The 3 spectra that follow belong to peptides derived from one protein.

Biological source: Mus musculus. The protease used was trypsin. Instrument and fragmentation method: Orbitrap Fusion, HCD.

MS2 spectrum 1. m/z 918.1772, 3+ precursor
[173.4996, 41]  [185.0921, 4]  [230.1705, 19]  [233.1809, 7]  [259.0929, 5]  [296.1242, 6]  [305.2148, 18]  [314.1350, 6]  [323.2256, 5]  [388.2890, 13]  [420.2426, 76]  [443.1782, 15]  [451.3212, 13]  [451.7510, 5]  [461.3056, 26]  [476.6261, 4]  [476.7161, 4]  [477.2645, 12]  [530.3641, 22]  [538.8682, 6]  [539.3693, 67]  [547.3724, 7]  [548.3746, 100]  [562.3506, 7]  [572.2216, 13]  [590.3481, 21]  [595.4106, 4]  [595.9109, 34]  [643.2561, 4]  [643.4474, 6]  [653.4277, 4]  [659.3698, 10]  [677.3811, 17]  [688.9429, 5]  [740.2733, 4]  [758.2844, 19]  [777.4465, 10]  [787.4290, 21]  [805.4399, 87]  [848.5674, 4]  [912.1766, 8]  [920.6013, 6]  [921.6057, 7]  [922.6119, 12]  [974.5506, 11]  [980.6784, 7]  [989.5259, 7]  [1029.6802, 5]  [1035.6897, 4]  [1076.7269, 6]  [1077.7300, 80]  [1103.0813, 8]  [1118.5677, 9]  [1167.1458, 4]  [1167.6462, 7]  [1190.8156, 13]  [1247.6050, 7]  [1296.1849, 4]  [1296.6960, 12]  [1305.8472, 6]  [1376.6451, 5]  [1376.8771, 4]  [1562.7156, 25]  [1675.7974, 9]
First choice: [+304.2071]-N[+0.9840]GLSQPSEEEADIPK[+304.2071]PK[+304.2071]
Conf.: 99%
Peak labels: y1 = 451.3212, y2 = 548.3746, y3 = 980.6784, y4 = 1077.7300, y4^2 = 539.3693, y5 = 1190.8156, y5^2 = 595.9109, y6 = 1305.8472, y6^2 = 653.4277, y7 = 1376.8771, y7^2 = 688.9429, y12^2 = 974.5506, y16^2 = 1167.1458, b1 = 420.2426, b2 = 477.2645, b3 = 590.3481, b4 = 677.3811, b5 = 805.4399, b7 = 989.5259, b8 = 1118.5677, b9 = 1247.6050, b10 = 1376.6451, b12 = 1562.7156, b13 = 1675.7974, b15^2 = 1103.0813, y2-18 = 530.3641, b4-18 = 659.3698, b5-18 = 787.4290, a3 = 562.3506, a5 = 777.4465, precursor-18^3 = 912.1766, int(PS) = 185.0921, int(EE) = 259.0929, int(PSE-18) = 296.1242, int(PSE) = 314.1350, int(PSEE) = 443.1782, int(PSEEE) = 572.2216, int(PSEEEA) = 643.2561, int(IPK[+304.2071]) = 643.4474, intact tag = 305.2148, y16^2 iso1 = 1167.6462

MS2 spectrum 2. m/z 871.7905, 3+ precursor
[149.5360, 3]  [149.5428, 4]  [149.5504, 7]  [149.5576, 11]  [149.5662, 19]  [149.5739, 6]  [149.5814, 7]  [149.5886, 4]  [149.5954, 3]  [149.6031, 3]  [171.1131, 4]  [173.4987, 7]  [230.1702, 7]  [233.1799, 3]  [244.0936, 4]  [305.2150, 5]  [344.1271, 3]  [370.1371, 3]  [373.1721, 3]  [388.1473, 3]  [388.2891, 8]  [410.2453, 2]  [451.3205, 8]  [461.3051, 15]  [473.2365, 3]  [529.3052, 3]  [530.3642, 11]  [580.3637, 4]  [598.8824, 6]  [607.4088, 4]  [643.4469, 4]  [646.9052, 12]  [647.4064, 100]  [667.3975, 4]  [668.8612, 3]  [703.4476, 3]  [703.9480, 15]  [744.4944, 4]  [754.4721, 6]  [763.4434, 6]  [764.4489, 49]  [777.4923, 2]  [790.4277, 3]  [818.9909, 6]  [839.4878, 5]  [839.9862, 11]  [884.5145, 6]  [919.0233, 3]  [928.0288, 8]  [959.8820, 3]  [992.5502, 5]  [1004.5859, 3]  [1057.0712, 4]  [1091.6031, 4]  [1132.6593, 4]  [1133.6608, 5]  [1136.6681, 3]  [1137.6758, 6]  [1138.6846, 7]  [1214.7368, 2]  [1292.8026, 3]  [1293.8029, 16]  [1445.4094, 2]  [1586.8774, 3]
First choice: LGSDGAEESMETLPK[+304.2071]PSEK[+304.2071]
Conf.: 99%
Peak labels: y1 = 451.3205, y2 = 580.3637, y3 = 667.3975, y4 = 764.4489, y5^2 = 598.8824, y6 = 1293.8029, y6^2 = 647.4064, y7^2 = 703.9480, y8^2 = 754.4721, y9^2 = 818.9909, y10^2 = 884.5145, y11^2 = 928.0288, y12^2 = 992.5502, y13^2 = 1057.0712, b2 = 171.1131, b4 = 373.1721, y11-18^2 = 919.0233, int(DGA) = 244.0936, int(PK[+304.2071]) = 530.3642, int(LPK[+304.2071]) = 643.4469, int(TLPK[+304.2071]) = 744.4944, intact tag = 305.2150

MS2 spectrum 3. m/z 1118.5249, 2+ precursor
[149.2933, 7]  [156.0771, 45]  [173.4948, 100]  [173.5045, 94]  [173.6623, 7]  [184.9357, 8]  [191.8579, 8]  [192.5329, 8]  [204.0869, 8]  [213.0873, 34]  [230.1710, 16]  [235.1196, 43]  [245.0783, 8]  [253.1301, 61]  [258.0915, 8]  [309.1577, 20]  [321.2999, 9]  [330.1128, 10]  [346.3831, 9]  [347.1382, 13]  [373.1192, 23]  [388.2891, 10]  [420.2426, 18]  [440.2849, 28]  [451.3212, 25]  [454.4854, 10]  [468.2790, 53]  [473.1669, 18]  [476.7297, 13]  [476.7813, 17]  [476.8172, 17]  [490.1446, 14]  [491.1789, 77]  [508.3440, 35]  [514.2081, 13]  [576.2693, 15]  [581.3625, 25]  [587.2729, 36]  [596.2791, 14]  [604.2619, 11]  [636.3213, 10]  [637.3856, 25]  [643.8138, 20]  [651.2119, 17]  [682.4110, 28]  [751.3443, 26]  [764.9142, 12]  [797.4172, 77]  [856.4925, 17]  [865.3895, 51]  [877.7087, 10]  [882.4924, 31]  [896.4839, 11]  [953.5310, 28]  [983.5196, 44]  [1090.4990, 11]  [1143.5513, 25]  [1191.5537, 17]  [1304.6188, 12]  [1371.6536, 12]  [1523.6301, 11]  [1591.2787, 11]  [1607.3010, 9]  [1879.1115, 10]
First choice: [+304.2071]-DSEDNPQTLLFSATC[+57.0215]PH
Conf.: 99%
Peak labels: y1 = 156.0771, y2 = 253.1301, y4 = 514.2081, b1 = 420.2426, b3 = 636.3213, b4 = 751.3443, b5 = 865.3895, b7 = 1090.4990, b8 = 1191.5537, b9 = 1304.6188, y2-18 = 235.1196

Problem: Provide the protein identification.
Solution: Nucleolar RNA helicase 2 (Ddx21, Q9JIK5).

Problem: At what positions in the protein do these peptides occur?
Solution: LGSDGAEESMETLPKPSEK (11-29), NGLSQPSEEEADIPKPK (149-165), DSEDNPQTLLFSATCPH (436-452).

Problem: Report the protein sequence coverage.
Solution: 6% (53 of 851 residues).